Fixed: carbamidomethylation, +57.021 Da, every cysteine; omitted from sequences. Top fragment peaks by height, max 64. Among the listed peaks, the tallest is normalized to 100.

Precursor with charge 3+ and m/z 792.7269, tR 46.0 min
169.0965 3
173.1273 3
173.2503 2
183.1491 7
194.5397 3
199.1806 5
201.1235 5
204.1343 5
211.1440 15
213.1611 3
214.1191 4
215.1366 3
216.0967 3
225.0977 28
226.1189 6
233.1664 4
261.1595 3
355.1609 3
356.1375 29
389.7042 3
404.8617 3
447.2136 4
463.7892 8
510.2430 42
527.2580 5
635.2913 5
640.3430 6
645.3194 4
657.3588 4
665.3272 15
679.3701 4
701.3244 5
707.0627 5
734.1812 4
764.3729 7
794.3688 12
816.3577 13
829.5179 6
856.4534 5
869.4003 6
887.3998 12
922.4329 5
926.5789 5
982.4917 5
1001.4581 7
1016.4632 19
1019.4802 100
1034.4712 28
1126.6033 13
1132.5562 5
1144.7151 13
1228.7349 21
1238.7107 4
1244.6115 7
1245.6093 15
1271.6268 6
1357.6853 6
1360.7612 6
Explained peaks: int(PL-CO) (183.1491), y(2)+ (204.1343), int(PL) (211.1440), int(PQ) (226.1189), int(PQE) (355.1609), y(4)+ (447.2136), y(9)++ (510.2430), b(4)+ (527.2580), b(5)+ (640.3430), y(6)+ (665.3272), int(PQEAFQ) (701.3244), y(7)+ (794.3688), b(7)-H2O+ (869.4003), b(7)+ (887.3998), y(8)+ (922.4329), y(9)-H2O+ (1001.4581), b(8)-H2O+ (1016.4632), y(9)+ (1019.4802), b(8)+ (1034.4712), y(10)+ (1132.5562), b(10)+ (1244.6115), b(11)+ (1357.6853)
Proposed peptide: FHEILCSFPLIPQEAFQN[Deamidated]GK (90%) or FHEILCSFPLIPQEAFQ[Deamidated]NGK (10%)
Monoisotopic mass: 2375.1620 Da; Backbone bonds with an ion: 11 of 19; Protein match: Cap-specific mRNA (nucleoside-2'-O-)-methyltransferase 2 (CMTR2, Q8IYT2); Taxon: Homo sapiens; Measured neutral mass: 2375.159 Da

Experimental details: This sample is of Homo sapiens origin. Sample details: run type: fraction series; strain: MHCC97H; material: cells; health: hepatocellular carcinoma; method: Q Exactive, data-dependent LC-MS/MS; fraction: fraction 18. Fragmentation used: HCD.